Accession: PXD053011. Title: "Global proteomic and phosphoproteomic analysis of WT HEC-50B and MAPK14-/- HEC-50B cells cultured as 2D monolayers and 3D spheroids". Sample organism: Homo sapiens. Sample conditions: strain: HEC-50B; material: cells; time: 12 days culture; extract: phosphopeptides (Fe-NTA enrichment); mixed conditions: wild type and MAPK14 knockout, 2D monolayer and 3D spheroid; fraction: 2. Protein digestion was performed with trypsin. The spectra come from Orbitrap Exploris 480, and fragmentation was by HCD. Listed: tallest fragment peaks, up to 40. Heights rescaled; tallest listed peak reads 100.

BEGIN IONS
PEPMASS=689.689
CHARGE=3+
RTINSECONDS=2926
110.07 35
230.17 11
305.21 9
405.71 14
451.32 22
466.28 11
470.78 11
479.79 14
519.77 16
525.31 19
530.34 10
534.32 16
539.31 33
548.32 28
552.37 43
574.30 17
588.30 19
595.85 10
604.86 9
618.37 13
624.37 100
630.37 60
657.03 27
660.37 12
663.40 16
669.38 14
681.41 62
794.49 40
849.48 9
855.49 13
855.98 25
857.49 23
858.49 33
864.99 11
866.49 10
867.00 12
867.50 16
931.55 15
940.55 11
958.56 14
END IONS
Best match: (+304.21)-RS(+79.97)LS(+79.97)VEHLETK(+304.21) (0.99)
Calculated mass: 2066.0460 Da
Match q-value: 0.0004
Protein's organism: Homo sapiens
Interpreted peaks: Imm-H = 110.07 | tag ion = 305.21 | b4-98^2+ = 405.71 | y1 = 451.32 | y5^2+ = 466.28 | b6-98^2+ = 519.77 | b2-98 = 530.34 | y2 = 552.37 | b7-98^2+ = 588.30 | parent-98^3+ = 657.03 | y3-18 = 663.40 | y3 = 681.41 | y4 = 794.49 | y5 = 931.55